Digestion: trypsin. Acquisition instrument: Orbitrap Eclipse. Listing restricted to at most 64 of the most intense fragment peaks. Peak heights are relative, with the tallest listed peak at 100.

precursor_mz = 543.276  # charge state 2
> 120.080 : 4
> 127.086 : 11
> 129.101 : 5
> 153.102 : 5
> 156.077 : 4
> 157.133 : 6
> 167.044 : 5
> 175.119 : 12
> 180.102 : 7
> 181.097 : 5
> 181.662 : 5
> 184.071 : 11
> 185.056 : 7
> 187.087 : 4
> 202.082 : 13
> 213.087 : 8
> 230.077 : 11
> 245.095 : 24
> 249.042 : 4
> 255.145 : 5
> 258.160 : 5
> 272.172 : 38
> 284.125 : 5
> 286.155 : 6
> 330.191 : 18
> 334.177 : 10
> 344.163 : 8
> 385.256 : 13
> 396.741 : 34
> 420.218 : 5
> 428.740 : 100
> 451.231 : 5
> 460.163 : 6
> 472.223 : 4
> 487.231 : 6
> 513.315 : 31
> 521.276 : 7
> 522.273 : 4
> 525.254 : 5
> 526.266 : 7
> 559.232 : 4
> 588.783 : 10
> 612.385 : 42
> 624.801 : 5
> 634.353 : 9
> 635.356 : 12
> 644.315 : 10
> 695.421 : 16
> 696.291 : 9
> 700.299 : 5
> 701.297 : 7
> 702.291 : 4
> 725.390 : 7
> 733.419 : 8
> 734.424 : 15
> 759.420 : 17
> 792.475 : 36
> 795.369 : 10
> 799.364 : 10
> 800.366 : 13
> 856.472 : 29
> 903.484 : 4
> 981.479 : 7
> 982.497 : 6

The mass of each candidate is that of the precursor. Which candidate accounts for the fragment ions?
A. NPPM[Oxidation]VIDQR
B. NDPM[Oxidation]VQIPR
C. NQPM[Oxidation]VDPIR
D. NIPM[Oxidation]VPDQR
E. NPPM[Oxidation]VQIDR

Option B. Matched b and y ions by option: 1 for A, 10 for B, 3 for C, 2 for D and 1 for E.

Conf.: almost certain
Explained peaks: 175.12 is y1 | 202.08 is a2 | 213.09 is int DP | 230.08 is b2 | 245.10 is int PM[Oxidation] | 255.15 is y2-17 | 272.17 is y2 | 344.16 is int PM[Oxidation]V | 385.26 is y3 | 396.74 is y7-64^2 | 428.74 is y7^2 | 472.22 is int PM[Oxidation]VQ | 513.32 is y4 | 612.39 is y5 | 695.42 is y6-64 | 701.30 is b6 | 759.42 is y6 | 792.48 is y7-64 | 856.47 is y7